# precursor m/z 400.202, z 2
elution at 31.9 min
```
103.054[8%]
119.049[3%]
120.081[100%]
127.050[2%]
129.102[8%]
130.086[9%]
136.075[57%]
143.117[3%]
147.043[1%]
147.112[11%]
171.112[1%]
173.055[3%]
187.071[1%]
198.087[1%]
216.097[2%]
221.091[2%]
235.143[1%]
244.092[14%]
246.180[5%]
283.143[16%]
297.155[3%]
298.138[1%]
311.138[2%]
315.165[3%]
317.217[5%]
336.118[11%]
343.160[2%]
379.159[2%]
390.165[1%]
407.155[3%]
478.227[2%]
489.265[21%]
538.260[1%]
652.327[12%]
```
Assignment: FYGDAVK
Probability: 0.99
PTMs: none
Monoisotopic mass: 798.3912 Da
Bonds covered: 5 of 6
Stretches of unproven order: G3-D4
What each peak is:
147.112 y(1)
246.180 y(2)
317.217 y(3)
489.265 y(5)
652.327 y(6)
311.138 b(2)
129.102 y(1)-18
130.086 y(1)-17
283.143 a(2)
143.117 AV-28 internal
171.112 AV internal
173.055 GD internal
187.071 DA internal
221.091 YG internal
244.092 GDA internal
336.118 YGD internal
343.160 GDAV internal
407.155 YGDA internal
120.081 immonium F
136.075 immonium Y

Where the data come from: Sample source (organism): Brugia malayi. Digestion was done with trypsin. The fragmentation method was HCD, and the measurements were made on Q Exactive.